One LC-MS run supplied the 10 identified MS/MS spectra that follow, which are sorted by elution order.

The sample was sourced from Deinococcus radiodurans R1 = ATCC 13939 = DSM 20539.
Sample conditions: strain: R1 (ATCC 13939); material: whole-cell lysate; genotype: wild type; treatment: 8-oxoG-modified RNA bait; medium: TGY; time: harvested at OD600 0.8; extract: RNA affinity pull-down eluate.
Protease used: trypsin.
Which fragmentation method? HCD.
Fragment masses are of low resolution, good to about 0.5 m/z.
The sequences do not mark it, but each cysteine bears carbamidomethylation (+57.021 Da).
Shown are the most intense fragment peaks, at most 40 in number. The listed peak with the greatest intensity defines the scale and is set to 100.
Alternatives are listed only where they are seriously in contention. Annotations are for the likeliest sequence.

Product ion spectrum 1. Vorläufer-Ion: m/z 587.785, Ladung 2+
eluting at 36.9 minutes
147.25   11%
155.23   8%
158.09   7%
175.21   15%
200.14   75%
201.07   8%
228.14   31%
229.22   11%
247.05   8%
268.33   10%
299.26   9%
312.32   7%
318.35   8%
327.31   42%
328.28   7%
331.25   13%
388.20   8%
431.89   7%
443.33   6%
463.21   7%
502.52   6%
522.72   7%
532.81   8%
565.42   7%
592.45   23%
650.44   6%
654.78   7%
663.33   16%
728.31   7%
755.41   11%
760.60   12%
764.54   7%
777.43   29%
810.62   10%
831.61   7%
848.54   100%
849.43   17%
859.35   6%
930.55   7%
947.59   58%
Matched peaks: 175.21 is y1; 463.21 is y3; 592.45 is y4; 663.33 is y5; 777.43 is y6; 848.54 is y7; 947.59 is y8; 228.14 is b2; 327.31 is b3; 158.09 is y1-NH3; 318.35 is y2-NH3; 930.55 is y8-NH3; 565.42 is b6-H2O; 200.14 is a2; 299.26 is a3; 849.43 is y7 isotope
Top candidate: NLVANAEQCR (99%)
Chemical formula: C46H79N17O17S | Explained intensity: 69% | Precursor neutral mass: 1173.555 Da | Order not fixed by the main ion series: N1-L2, Q8-C9

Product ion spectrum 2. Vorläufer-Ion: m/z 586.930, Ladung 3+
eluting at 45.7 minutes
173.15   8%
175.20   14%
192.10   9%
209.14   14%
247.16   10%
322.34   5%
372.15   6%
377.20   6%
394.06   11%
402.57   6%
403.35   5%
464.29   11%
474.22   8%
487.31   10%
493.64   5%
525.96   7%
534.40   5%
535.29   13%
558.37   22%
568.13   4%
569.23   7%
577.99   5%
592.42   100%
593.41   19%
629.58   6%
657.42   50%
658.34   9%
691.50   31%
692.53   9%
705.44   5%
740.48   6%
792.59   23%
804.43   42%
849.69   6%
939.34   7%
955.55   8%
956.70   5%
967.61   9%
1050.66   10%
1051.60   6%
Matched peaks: 175.20 is y1; 377.20 is y3; 464.29 is y4; 592.42 is y6; 691.50 is y7; 792.59 is y8; 955.55 is y9; 209.14 is b2; 372.15 is b3; 487.31 is b4; 558.37 is b5; 657.42 is b6; 804.43 is b7; 967.61 is b8; 525.96 is b9-H2O++; 593.41 is y6 isotope; 658.34 is b6 isotope; 692.53 is y7 isotope; 956.70 is y9 isotope
Top candidate: AHYDAVM[+15.9949]YTVGASSDR (99%)
Chemical formula: C74H111N21O27S | Explained intensity: 73% | Precursor neutral mass: 1757.768 Da | Order not fixed by the main ion series: A1-H2, G11-A12, S14-D15

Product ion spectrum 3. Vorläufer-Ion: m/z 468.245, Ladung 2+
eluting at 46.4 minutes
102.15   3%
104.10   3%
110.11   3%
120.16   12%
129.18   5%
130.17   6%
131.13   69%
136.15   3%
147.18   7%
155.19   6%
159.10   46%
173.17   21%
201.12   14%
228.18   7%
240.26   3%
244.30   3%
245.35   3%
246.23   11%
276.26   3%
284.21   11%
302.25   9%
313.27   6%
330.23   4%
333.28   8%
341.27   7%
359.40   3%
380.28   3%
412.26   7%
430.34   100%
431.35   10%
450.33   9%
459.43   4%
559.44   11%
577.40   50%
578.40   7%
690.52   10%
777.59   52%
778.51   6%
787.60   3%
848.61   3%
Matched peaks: 147.18 is y1; 276.26 is y2; 333.28 is y3; 430.34 is y4; 577.40 is y5; 690.52 is y6; 777.59 is y7; 848.61 is y8; 159.10 is b2; 246.23 is b3; 359.40 is b4; 129.18 is y1-H2O; 130.17 is y1-NH3; 412.26 is y4-H2O; 559.44 is y5-H2O; 228.18 is b3-H2O; 341.27 is b4-H2O; 131.13 is a2; 459.43 is precursor-H2O++; 120.16 is Imm-F; 431.35 is y4 isotope; 578.40 is y5 isotope; 778.51 is y7 isotope
Top candidate: SASLFPGEK (99%)
Chemical formula: C42H66N10O14 | Explained intensity: 80% | Precursor neutral mass: 934.475 Da | Order not fixed by the main ion series: none

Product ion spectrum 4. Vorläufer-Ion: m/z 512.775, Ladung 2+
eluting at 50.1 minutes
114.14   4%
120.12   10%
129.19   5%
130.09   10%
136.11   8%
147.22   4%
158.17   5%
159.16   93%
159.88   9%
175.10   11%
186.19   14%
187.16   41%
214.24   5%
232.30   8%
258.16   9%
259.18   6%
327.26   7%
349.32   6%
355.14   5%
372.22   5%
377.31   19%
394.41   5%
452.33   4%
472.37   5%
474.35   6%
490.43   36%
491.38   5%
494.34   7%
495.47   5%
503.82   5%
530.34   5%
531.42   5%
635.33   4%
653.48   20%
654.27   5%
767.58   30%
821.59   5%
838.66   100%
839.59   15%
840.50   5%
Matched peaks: 175.10 is y1; 377.31 is y3; 490.43 is y4; 653.48 is y5; 327.26 is y5++; 767.58 is y6; 838.66 is y7; 187.16 is b2; 258.16 is b3; 372.22 is b4; 158.17 is y1-NH3; 472.37 is y4-H2O; 635.33 is y5-H2O; 821.59 is y7-NH3; 355.14 is b4-NH3; 159.16 is a2; 503.82 is precursor-H2O++; 136.11 is Imm-Y; 491.38 is y4 isotope; 839.59 is y7 isotope
Top candidate: SVANYLTTR (99%)
Chemical formula: C44H73N13O15 | Explained intensity: 77% | Precursor neutral mass: 1023.535 Da | Order not fixed by the main ion series: S1-V2

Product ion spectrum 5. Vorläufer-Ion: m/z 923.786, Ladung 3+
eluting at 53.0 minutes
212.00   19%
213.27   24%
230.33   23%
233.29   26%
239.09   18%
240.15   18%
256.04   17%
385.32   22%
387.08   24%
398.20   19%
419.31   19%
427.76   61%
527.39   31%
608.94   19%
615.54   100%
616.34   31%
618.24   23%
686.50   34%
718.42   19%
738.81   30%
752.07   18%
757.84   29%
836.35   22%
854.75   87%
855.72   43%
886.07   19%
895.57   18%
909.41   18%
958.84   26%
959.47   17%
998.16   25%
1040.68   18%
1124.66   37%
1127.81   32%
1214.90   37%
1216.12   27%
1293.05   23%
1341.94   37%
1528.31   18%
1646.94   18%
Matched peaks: 419.31 is y3; 615.54 is y5; 686.50 is y6; 757.84 is y7; 854.75 is y8; 427.76 is y8++; 1040.68 is y10; 1127.81 is y11; 1214.90 is y12; 895.57 is b9; 1124.66 is b11; 958.84 is b19++; 213.27 is b2-H2O; 998.16 is b20-H2O++; 527.39 is a5; 616.34 is y5 isotope; 855.72 is y8 isotope
Top candidate: TERPATAPATQESSQSSDAPAAPVFPR (90%)
Chemical formula: C117H185N35O43 | Explained intensity: 57% | Precursor neutral mass: 2768.336 Da | Order not fixed by the main ion series: T1-A9, T10-Q11, E12-Q15, D18-A19, P23-V24, F25-R27

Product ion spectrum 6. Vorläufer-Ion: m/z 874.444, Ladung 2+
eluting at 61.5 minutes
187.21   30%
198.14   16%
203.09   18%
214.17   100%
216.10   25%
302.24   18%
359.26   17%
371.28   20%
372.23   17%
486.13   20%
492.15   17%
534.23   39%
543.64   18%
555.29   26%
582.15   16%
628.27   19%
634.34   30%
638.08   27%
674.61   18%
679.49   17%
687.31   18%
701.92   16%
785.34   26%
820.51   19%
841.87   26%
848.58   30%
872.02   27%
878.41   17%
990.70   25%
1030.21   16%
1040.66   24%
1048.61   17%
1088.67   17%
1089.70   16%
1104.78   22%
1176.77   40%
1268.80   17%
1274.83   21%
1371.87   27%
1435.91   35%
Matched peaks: 848.58 is y7; 1104.78 is y10; 634.34 is y11++; 1435.91 is y13; 214.17 is b2
Top candidate: VNVPAYGAQGQVLEM[+15.9949]R (90%)
Chemical formula: C75H122N22O24S | Explained intensity: 22% | Precursor neutral mass: 1746.873 Da | Order not fixed by the main ion series: V1-N2, P4-A5, G7-Q9, G10-R16

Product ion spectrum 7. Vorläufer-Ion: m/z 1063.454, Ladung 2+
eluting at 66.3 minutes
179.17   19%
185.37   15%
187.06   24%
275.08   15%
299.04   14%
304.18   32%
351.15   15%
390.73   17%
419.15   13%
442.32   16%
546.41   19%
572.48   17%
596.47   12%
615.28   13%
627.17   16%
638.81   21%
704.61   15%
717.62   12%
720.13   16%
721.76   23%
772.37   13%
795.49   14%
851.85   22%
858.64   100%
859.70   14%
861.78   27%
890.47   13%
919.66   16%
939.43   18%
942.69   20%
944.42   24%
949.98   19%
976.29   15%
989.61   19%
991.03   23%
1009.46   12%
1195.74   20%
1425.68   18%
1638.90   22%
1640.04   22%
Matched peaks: 304.18 is y2; 419.15 is y3; 858.64 is y8; 989.61 is y9; 638.81 is y12++; 187.06 is a2; 859.70 is y8 isotope
Top candidate: DVDCGSTDSTVMPLGATDER (90%)
Chemical formula: C83H136N24O37S2 | Explained intensity: 28% | Precursor neutral mass: 2124.893 Da | Order not fixed by the main ion series: D1-D8, S9-V11, P13-T17, E19-R20

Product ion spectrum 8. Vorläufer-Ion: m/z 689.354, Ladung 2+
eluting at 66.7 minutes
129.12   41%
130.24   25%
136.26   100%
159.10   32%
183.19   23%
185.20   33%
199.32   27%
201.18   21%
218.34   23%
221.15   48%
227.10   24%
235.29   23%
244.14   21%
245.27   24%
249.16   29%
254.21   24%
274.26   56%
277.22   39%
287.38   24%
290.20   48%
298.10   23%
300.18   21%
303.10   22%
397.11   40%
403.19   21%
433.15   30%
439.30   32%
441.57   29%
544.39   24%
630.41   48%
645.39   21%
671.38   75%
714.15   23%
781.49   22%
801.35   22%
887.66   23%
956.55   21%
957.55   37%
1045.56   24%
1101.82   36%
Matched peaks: 274.26 is y2; 630.41 is y6; 1101.82 is y10; 277.22 is b2; 249.16 is a2
Top candidate: YLEENVGALDVR (90%)
Chemical formula: C60H96N16O21 | Explained intensity: 16% | Precursor neutral mass: 1376.693 Da | Order not fixed by the main ion series: Y1-L2, E3-V6, G7-D10, V11-R12

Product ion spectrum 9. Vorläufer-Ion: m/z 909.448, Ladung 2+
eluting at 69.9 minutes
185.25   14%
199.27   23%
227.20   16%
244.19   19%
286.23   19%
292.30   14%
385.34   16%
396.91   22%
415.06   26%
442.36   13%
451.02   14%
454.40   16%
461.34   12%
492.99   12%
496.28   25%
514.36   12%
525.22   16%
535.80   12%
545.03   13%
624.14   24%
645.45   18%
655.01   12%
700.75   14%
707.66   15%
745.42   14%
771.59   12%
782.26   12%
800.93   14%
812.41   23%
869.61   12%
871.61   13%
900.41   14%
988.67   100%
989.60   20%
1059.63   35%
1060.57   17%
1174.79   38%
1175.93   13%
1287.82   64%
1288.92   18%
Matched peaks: 244.19 is y2; 707.66 is y6; 988.67 is y9; 1059.63 is y10; 1174.79 is y11; 1287.82 is y12; 227.20 is y2-NH3; 199.27 is b2-NH3; 514.36 is b5-NH3; 812.41 is b8-H2O; 900.41 is precursor-H2O++; 989.60 is y9 isotope; 1060.57 is y10 isotope; 1175.93 is y11 isotope; 1288.92 is y12 isotope
Top candidate: QSDTVLDAPIAGDYQPK (90%)
Chemical formula: C79H124N20O29 | Explained intensity: 52% | Precursor neutral mass: 1816.881 Da | Order not fixed by the main ion series: Q1-V5, P9-A11, G12-Q15, P16-K17

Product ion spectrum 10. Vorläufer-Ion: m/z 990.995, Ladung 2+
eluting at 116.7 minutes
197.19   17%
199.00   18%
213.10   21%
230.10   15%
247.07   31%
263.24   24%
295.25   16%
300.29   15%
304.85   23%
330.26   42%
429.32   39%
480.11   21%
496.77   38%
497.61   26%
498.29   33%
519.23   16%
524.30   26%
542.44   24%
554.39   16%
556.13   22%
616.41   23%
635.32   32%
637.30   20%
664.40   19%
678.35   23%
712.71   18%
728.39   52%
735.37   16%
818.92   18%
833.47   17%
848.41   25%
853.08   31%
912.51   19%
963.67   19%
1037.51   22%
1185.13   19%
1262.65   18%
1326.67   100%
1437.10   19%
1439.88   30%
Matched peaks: 728.39 is y6; 912.51 is y8; 635.32 is y11++; 1326.67 is y12; 1439.88 is y13; 213.10 is b2; 429.32 is b4; 542.44 is b5; 524.30 is b5-H2O
Top candidate: VLTDILGLEDALGDM[+15.9949]DFK (90%)
Chemical formula: C87H141N19O31S | Explained intensity: 34% | Precursor neutral mass: 1979.975 Da | Order not fixed by the main ion series: V1-L2, T3-D4, L8-D10, A11-L12, G13-K18